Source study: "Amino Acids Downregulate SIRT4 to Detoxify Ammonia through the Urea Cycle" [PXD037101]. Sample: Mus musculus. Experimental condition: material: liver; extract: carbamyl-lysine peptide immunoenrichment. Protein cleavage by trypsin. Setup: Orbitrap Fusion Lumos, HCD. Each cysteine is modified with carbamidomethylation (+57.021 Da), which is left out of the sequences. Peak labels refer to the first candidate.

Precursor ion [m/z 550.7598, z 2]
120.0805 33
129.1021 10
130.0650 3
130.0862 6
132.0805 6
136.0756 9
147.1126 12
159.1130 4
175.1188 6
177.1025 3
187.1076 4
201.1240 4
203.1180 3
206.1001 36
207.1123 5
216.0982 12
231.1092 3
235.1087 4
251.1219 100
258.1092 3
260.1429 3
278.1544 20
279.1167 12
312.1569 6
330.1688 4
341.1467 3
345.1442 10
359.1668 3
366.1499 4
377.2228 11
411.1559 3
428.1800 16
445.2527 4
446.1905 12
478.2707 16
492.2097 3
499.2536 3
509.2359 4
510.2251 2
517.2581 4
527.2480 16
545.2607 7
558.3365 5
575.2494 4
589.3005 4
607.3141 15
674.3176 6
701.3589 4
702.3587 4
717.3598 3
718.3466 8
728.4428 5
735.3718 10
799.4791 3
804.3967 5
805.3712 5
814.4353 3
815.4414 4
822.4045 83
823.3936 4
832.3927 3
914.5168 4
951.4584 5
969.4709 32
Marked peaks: 120.0805: Imm-F, 129.1021: y1-H2O, 130.0862: y1-NH3, 147.1126: y1, 201.1240: internal TV, 207.1123: internal FS-CO, 216.0982: internal SQ, 235.1087: internal FS, 251.1219: a2, 258.1092: internal QE, 260.1429: y2-H2O, 278.1544: y2, 279.1167: b2, 312.1569: internal ETV-H2O, 330.1688: internal ETV, 345.1442: internal SQE, 366.1499: b3, 377.2228: y3, 446.1905: internal SQET, 478.2707: y4, 492.2097: internal FSQE, 589.3005: y5-H2O, 607.3141: y5, 717.3598: y6-H2O, 718.3466: y6-NH3, 735.3718: y6, 804.3967: y7-H2O, 805.3712: y7-NH3, 822.4045: y7, 951.4584: y8-H2O, 969.4709: y8
Peptide call: MFSQETVMK (secure)
Modified residues: none; Formula: C47H77N11O15S2; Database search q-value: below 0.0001; Protein match: Adipocyte plasma membrane-associated protein (Apmap, Q9D7N9); Species: Mus musculus; Neutral mass: 1099.505 Da; Residues the ladder does not order: none